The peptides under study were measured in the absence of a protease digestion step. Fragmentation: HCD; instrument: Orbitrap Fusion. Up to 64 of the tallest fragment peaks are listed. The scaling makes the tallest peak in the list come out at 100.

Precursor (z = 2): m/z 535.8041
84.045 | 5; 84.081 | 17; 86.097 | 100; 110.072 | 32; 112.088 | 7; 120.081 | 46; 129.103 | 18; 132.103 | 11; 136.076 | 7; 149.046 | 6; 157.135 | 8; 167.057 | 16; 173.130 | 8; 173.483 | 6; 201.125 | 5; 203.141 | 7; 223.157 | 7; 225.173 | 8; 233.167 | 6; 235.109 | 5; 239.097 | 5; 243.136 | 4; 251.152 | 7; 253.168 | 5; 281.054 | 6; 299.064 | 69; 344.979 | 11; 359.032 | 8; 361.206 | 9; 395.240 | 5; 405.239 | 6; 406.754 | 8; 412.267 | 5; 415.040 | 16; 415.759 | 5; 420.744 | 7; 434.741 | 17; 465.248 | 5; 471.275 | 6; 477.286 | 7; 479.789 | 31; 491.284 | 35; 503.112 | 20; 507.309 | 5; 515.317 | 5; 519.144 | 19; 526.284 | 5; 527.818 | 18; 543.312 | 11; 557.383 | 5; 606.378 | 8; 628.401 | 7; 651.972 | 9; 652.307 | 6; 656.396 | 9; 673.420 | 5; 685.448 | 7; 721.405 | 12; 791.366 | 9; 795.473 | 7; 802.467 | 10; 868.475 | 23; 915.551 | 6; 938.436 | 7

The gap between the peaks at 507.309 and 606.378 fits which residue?
Subtraction gives 99.069, which matches the residue mass of valine (V) (99.068).

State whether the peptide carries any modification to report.
No, nothing to report.

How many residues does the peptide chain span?
Length: 9 residues.

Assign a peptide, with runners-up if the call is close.
KQHLVDFLA
Confidence: near certain
Next best: n/a

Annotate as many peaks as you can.
immonium L/I 86.097, immonium F 120.081, b8++ 491.284, immonium H 110.072, b7 868.475, b7++ 434.741, immonium K-NH3 84.081, b6 721.405, b6++ 361.206, b5 606.378, y2 203.141, immonium Q-NH3 84.045, b4 507.309, internal HLVD 465.248
Probable second peptide in the scan: RLAAMLRQL [z=2] - y1 132.103, b5 543.312, b6 656.396, y7 802.467, y8 915.551